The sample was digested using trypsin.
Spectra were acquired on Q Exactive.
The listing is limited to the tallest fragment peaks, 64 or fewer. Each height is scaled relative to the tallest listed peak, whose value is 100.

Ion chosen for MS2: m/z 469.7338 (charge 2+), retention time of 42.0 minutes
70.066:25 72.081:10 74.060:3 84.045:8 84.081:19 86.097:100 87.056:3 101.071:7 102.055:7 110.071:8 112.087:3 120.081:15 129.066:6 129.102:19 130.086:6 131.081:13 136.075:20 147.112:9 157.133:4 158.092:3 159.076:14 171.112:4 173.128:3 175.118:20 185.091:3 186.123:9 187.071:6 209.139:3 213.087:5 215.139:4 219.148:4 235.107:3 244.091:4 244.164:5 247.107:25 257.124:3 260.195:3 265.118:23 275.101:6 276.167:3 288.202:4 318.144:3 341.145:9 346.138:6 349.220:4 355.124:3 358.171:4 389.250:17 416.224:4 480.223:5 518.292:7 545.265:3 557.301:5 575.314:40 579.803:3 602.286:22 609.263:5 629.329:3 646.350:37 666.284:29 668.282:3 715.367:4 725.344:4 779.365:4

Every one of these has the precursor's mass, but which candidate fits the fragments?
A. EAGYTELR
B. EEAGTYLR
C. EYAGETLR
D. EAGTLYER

EYAGETLR, choice C. Counting the matched b and y ions gives 3 for A, 2 for B, 6 for C and 1 for D.

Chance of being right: 0.99
Annotated peaks:
y1: 175.12
y2: 288.20
y3: 389.25
y4: 518.29
y5: 575.31
y6: 646.35
y1-NH3: 158.09
y5-H2O: 557.30
y6-NH3: 629.33
b2-H2O: 275.10
b3-H2O: 346.14
a1: 102.06
a2: 265.12
int. AG-CO: 101.07
int. AG: 129.07
int. GE-CO: 159.08
int. GE: 187.07
int. TL: 215.14
int. YA: 235.11
Imm-T: 74.06
Imm-E-H2O: 84.05
Imm-L/I: 86.10
Imm-R-NH3: 112.09
Imm-Y: 136.08